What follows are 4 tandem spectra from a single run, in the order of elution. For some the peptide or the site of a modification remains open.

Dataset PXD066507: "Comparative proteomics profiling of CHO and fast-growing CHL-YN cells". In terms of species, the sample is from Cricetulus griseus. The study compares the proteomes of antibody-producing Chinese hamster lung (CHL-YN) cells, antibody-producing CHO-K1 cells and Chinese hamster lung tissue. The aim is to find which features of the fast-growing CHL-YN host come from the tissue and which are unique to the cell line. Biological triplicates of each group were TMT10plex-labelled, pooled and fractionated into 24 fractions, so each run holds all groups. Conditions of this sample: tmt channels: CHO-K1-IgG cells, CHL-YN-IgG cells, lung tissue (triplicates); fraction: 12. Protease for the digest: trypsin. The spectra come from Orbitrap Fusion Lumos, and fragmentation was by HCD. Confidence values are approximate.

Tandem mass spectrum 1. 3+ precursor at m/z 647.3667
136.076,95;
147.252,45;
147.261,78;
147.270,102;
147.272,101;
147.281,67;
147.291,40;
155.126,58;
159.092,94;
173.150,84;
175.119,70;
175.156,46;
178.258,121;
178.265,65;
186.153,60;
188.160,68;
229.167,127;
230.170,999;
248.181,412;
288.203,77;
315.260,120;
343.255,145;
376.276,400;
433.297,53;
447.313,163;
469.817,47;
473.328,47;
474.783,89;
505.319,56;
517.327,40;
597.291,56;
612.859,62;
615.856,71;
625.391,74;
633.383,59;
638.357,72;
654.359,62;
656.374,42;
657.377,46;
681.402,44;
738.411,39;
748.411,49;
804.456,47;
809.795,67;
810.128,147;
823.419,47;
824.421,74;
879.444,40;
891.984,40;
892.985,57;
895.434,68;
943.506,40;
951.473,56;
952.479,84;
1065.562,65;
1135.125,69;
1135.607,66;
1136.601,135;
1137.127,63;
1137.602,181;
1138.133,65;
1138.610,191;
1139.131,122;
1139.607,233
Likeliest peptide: (+229.16)-MK(+229.16)ETIMN(+0.98)QEK(+229.16), probability 75%; anything else, probability 25%
Ion assignments: intact tag at 230.170 | y1 at 376.276 | b4^2+ at 474.783 | b7^2+ at 654.359 | y3 at 633.383 | y2 at 505.319 | y4 at 748.411 | y5 at 879.444

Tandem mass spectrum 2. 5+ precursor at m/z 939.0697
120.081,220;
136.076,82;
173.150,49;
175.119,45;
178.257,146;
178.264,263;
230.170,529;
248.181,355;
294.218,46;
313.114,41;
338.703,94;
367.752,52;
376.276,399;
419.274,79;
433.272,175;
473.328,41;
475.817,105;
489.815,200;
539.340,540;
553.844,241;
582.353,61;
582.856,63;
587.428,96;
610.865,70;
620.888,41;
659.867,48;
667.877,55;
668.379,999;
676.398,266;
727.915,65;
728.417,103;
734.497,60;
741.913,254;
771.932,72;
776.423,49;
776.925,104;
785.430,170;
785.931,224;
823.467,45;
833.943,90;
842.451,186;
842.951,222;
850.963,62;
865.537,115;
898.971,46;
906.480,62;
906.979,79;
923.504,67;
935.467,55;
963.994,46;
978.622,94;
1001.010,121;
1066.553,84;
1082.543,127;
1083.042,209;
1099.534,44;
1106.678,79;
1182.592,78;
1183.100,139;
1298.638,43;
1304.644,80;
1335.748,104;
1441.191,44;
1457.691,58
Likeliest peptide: (+229.16)-K(+229.16)FMIQGGDFSNQN(+0.98)GTGGESIYGEK(+229.16)FEDENFHYK(+229.16), probability 85%; anything else, probability 15%
Mods: a TMT 6/10/11-plex tag on the N-terminus, a TMT 6/10/11-plex tag on K1, deamidation on N13, a TMT 6/10/11-plex tag on K24 and a TMT 6/10/11-plex tag on K33; Chemical formula: C199[13C]16H316N46[15N]4O65S; Theoretical neutral mass: 4690.3097 Da; Mass error: +0.5 ppm
Ion assignments: b8^2+ at 668.379 | y2 at 539.340 | intact tag at 230.170 | y1 at 376.276 | y3 at 676.398 | b9^2+ at 741.913 | b5^2+ at 553.844 | b10^2+ M+1 at 785.931 | b11^2+ M+1 at 842.951 | immonium F at 120.081 | y13^2+ M+1 at 1083.042 | b4^2+ at 489.815 | b11^2+ at 842.451 | b3^2+ at 433.272 | b10^2+ at 785.430 | y15^2+ M+1 at 1183.100 | y13^2+ at 1082.543 | y12^2+ at 1001.010 | b3 at 865.537 | b8 at 1335.748 | b1 at 587.428 | y3^2+ at 338.703 | b4 at 978.622 | b11-NH3^2+ at 833.943 | y6 at 1066.553 | immonium Y at 136.076 | b12^2+ M+1 at 906.979 | b5 at 1106.678 | y15^2+ at 1182.592 | b7^2+ at 610.865 | b6^2+ M+1 at 582.856 | b12^2+ at 906.480 | b6^2+ at 582.353 | b2 at 734.497 | y9 at 1457.691 | p-H2O^5+ at 935.467 | b2^2+ at 367.752 | b10-H2O^2+ at 776.423 | b8-NH3^2+ at 659.867 | b1^2+ at 294.218 | b13^2+ at 963.994 | y10-H2O^2+ at 898.971 | y4 at 823.467

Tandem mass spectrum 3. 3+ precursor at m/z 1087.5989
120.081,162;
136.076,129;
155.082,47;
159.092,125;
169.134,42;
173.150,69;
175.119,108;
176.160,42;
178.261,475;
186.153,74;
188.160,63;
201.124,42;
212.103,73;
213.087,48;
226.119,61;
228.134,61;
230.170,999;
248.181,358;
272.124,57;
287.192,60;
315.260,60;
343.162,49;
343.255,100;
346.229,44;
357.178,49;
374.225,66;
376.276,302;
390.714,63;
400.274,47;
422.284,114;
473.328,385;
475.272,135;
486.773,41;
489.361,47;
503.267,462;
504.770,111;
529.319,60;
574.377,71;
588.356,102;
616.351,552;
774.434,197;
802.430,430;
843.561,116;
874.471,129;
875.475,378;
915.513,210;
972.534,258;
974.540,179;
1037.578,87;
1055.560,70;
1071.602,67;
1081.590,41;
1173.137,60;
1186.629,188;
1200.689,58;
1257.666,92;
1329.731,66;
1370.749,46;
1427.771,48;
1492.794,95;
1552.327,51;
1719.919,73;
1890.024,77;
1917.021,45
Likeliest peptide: (+229.16)-GSELWLGVDALGLNIYEQNDRLTPK(+229.16) with an M+1 precursor, probability 99%
Mods: a TMT 6/10/11-plex tag on the N-terminus and a TMT 6/10/11-plex tag on K25; Chemical formula: C141[13C]8H237N35[15N]2O44; Theoretical neutral mass: 3258.7654 Da; Organism: Cricetulus griseus
Ion assignments: intact tag at 230.170 | b4 at 616.351 | b3 at 503.267 | b5 at 802.430 | y2 at 473.328 | y1 at 376.276 | b7 at 972.534 | b6 at 915.513 | a5 at 774.434 | b9 at 1186.629 | a3 at 475.272 | immonium Y at 136.076 | immonium W at 159.092 | y5 at 843.561 | y5^2+ at 422.284 | a4 at 588.356 | y10 at 1492.794 | b10 at 1257.666 | y16^2+ at 1037.578 | y14 at 1890.024 | y12 at 1719.919 | y3 at 574.377 | b8 at 1071.602 | b2 at 374.225 | y9 at 1329.731 | internal LN at 228.134 | b1 at 287.192 | y19^2+ at 1173.137 | y8 at 1200.689 | internal GVD at 272.124 | internal DALG at 357.178 | internal GVDA at 343.162 | b12 at 1427.771 | b11 at 1370.749 | a2 at 346.229 | p-NH3^3+ at 1081.590

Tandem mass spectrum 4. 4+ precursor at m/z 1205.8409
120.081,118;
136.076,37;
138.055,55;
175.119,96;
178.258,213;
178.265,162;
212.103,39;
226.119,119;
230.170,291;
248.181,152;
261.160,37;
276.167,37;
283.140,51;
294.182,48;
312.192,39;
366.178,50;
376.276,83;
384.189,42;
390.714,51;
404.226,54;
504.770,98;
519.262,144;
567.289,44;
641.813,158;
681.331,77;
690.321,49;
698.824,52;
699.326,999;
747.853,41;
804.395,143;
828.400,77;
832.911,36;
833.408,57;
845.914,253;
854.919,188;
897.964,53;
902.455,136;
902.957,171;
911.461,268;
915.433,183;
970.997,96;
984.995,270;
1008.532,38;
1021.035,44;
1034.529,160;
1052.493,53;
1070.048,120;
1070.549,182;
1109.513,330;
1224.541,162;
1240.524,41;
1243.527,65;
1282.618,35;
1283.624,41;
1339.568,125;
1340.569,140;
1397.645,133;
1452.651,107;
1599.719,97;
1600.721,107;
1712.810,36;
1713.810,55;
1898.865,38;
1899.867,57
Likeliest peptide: (+229.16)-SSDC(+57.02)MK(+229.16)DDPLTLFVALSPQGTAQGELFLDDGHSFNYQTR with an M+1 precursor, probability 95%
Mods: a TMT 6/10/11-plex tag on the N-terminus, carbamidomethylation on C4 and a TMT 6/10/11-plex tag on K6; Chemical formula: C205[13C]8H326N52[15N]2O69S2; Theoretical neutral mass: 4818.3311 Da
Ion assignments: b8^2+ at 699.326 | y9 at 1109.513 | intact tag at 230.170 | b13^2+ at 984.995 | b12^2+ at 911.461 | b11-H2O^2+ at 845.914 | b11^2+ at 854.919 | y7 at 915.433 | b15^2+ M+1 at 1070.549 | b12-H2O^2+ M+1 at 902.957 | y10 at 1224.541 | b14^2+ at 1034.529 | b7^2+ at 641.813 | b3 at 519.262 | b10^2+ at 804.395 | y11 M+1 at 1340.569 | b12-H2O^2+ at 902.455 | b8 at 1397.645 | y11 at 1339.568 | b15^2+ at 1070.048 | internal PQ at 226.119 | immonium F at 120.081 | y12 at 1452.651 | y13 M+1 at 1600.721 | y13 at 1599.719 | y1 at 175.119 | y6 at 828.400 | y5 at 681.331 | y16 M+1 at 1899.867 | y14 M+1 at 1713.810 | y8 at 1052.493 | internal PQG at 283.140 | b8-H2O^2+ at 690.321 | internal PLT-H2O at 294.182 | y4 at 567.289 | internal PQGT at 384.189 | b9^2+ at 747.853 | b7 M+1 at 1283.624 | internal PLT at 312.192 | y16 at 1898.865 | y2 at 276.167 | immonium Y at 136.076 | internal LF at 261.160 | y14 at 1712.810 | b7 at 1282.618